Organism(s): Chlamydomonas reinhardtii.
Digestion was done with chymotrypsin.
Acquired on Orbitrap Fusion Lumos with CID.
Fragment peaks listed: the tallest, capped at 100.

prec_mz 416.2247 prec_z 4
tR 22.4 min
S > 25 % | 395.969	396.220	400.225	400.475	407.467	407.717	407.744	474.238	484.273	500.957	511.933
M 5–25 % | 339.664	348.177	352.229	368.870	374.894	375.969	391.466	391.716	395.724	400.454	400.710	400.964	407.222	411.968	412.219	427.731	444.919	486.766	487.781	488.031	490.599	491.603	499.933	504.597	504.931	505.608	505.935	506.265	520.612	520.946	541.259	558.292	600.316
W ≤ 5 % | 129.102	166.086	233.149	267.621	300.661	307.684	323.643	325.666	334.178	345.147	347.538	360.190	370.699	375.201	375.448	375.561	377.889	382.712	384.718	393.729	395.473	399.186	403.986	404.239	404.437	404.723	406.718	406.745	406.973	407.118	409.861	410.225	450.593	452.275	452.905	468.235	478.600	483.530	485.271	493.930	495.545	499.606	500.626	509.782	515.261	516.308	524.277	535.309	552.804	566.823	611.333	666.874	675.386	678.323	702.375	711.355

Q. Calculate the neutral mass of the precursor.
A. 1660.870 Da; that is (m/z − 1.00728) times 4.

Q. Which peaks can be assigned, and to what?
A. 166.086: y1 +F, 427.731: y7++, 484.273: y8++ +I, 552.804: y9++ +H, 368.870: y9+++, 474.238: y12+++ +SND, 511.933: y13+++ +L, 558.292: b5, 348.177: b6++ +H, 404.723: b7++ +I, 675.386: b12++, 450.593: b12+++, 499.606: b13+++ +M(ox), 452.275: y8-CH4SO++, 541.259: b5-NH3, 678.323: b6-NH3, 339.664: b6-NH3++, 666.874: b12-NH3++, 400.225: p-CH4SO++++, 411.968: p-NH3++++, 400.475: p-CH4SO++++ isotope, 412.219: p-NH3++++ isotope

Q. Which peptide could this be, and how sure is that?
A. KLSNDHISRAVKM(ox)F (0.99)

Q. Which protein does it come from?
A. Uncharacterized protein (CHLRE_06g278125v5, A0A2K3DNX1), residues 91 to 104; it is shared, with other genes numbering 1.

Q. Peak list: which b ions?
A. b5, b6, b7, b12 and b13.